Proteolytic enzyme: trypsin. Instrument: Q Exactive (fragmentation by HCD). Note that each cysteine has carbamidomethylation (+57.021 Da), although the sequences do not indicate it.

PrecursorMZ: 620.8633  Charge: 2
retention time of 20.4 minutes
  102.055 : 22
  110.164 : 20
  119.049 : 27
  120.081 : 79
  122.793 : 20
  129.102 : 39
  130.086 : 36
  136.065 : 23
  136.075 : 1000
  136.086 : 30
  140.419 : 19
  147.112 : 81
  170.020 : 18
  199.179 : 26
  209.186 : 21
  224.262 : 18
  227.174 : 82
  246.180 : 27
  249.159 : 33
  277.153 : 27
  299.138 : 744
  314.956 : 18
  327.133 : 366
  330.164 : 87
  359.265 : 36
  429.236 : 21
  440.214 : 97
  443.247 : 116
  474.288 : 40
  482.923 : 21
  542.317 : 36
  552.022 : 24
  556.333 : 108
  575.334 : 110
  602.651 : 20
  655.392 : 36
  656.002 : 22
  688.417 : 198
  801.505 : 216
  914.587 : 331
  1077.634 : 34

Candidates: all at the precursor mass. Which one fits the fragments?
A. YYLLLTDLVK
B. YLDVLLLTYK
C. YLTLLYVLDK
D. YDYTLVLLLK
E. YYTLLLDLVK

Chosen: A (YYLLLTDLVK).

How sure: secure
Fragment matches:
129.10 y1-H2O
130.09 y1-NH3
136.08 imm Y
147.11 y1
199.18 int(LL-CO)
227.17 int(LL)
246.18 y2
249.16 int(YL-CO)
277.15 int(YL)
299.14 a2
327.13 b2
330.16 int(LTD)
359.27 y3
429.24 int(TDLV)
440.21 b3
443.25 int(LLTD)
474.29 y4
575.33 y5
688.42 y6
801.51 y7
914.59 y8
1077.63 y9